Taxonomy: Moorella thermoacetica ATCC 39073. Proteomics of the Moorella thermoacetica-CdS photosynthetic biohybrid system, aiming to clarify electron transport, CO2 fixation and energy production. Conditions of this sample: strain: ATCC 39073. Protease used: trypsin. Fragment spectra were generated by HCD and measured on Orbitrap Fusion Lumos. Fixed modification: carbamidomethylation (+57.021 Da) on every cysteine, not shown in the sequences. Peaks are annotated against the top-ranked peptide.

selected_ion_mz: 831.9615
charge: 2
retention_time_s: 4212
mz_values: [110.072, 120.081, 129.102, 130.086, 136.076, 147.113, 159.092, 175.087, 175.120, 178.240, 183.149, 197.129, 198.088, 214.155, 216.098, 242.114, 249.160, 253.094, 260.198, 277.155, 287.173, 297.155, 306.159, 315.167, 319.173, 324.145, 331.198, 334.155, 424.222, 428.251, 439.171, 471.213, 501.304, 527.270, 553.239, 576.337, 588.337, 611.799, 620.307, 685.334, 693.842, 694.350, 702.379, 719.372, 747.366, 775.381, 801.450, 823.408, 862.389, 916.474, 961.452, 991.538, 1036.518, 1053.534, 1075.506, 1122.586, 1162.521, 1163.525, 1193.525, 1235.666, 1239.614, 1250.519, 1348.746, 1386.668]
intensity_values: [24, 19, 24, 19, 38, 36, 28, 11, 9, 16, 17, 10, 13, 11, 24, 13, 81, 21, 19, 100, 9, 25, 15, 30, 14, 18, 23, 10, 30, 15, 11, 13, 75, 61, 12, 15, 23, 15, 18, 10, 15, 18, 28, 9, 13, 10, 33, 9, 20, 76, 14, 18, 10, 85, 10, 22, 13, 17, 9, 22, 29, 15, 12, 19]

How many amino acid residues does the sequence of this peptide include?
16 residues in total.

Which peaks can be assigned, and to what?
y1 +K = 147.113, y2 +I = 260.198, y6 = 576.337, y10 = 991.538, y11 +M = 1122.586, y12 +I = 1235.666, y13 +I = 1348.746, b2 +NT = 216.098, b3 +V = 315.167, b4 +I = 428.251, y1-H2O = 129.102, y1-NH3 = 130.086, y5-H2O = 501.304, b2-H2O = 198.088, b3-H2O = 297.155, a3 = 287.173

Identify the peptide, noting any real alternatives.
NTVIIMTSNIGASTIK (99%)
Probably co-isolated: LYFWHDVNSPGSLK, charge 2, m/z 831.92; its peaks: b2 = 277.155, b3 = 424.222, y6 = 588.337, y7 = 702.379, b5 = 747.366, y8 = 801.450, b6 = 862.389, y9 = 916.474, y10 = 1053.534, b8 = 1075.506, y11 = 1239.614